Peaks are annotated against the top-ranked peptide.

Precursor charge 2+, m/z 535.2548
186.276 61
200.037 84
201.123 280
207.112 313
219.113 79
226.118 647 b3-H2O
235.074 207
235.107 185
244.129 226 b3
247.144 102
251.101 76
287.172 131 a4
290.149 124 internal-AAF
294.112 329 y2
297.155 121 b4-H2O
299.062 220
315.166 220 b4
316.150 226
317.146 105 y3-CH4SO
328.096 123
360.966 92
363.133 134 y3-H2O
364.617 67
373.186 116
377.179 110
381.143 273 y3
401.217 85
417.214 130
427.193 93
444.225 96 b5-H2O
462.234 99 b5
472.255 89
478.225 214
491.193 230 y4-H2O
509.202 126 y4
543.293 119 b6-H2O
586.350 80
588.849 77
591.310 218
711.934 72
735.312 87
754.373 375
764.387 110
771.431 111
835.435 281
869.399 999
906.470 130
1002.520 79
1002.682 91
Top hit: ATAAFVQSM(ox)Q
Estimated confidence: 99%
Also possible: n/a
Theoretical neutral mass: 1068.4910 Da | Bond coverage: 6 of 9 | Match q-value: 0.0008 | From protein: Adhesion protein, putative (CT2106, Q8KAQ0) | Location: 335-344 | Species: Chlorobaculum tepidum | Residues whose order the peaks leave open: A1-A3, M9-Q10

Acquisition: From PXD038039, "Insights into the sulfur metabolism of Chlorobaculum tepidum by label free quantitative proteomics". Organism(s): Chlorobaculum tepidum TLS. The sample: material: whole cell lysate; time: 40 hours post incubation. Cleaved with trypsin. Fragmented by HCD.